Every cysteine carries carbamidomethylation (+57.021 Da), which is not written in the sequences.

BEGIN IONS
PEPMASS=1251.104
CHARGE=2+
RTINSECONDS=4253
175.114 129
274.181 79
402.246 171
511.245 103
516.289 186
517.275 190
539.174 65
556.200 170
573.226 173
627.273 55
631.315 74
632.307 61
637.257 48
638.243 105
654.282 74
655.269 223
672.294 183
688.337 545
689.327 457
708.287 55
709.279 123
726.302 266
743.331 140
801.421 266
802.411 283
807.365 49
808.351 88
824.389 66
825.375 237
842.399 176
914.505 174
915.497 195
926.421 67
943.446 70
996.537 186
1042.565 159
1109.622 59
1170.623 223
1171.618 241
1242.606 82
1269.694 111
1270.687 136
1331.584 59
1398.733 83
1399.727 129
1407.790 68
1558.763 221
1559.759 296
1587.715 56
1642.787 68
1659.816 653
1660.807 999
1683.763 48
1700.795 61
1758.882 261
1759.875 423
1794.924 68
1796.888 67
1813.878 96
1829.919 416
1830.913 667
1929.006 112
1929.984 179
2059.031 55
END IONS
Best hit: NSAGNEVAVTCEVQQLLGDNQVR
Reliability: 99%
PTMs: only the fixed ones; Matched intensity: 75%; Organism: Synechocystis sp.; Observed mass: 2500.193 Da; Order not fixed by the main ion series: N1-E6, Q21-R23
Ions assigned:
402.246 → y3+ +QVR
516.289 → y4+ +N
631.315 → y5+ +D
688.337 → y6+ +G
801.421 → y7+ +L
914.505 → y8+ +L
1042.565 → y9+ +Q
1170.623 → y10+ +Q
1269.694 → y11+ +V
1398.733 → y12+ +E
1558.763 → y13+ +C
1659.816 → y14+ +T
1758.882 → y15+ +V
1829.919 → y16+ +A
573.226 → b6+
672.294 → b7+ +V
743.331 → b8+ +A
842.399 → b9+ +V
943.446 → b10+ +T
1331.584 → b13+ +CEV
1587.715 → b15+ +QQ
1700.795 → b16+ +L
1813.878 → b17+ +L
1642.787 → y14-NH3+
556.200 → b6-NH3+
654.282 → b7-H2O+
655.269 → b7-NH3+
726.302 → b8-NH3+
824.389 → b9-H2O+
825.375 → b9-NH3+
926.421 → b10-NH3+
1683.763 → b16-NH3+
1171.618 → y10+ iso1
1270.687 → y11+ iso1
1399.727 → y12+ iso1
1559.759 → y13+ iso1
1660.807 → y14+ iso1
1759.875 → y15+ iso1
1830.913 → y16+ iso1

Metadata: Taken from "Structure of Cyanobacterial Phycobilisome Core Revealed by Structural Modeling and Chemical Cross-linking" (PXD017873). Source organism: Synechocystis sp. PCC 6803 substr. GT-S. Phycobilisome core was cross-linked with BS3-H12/D12 (10-, 50- or 100-fold excess), quenched with Tris, desalted and acetone precipitated. It was reduced with TCEP, alkylated with iodoacetamide and digested with Lys-C and trypsin, then analysed by LC-MS/MS on a Q Exactive HF. Protein digestion was performed with trypsin. MS/MS acquired on Q Exactive HF.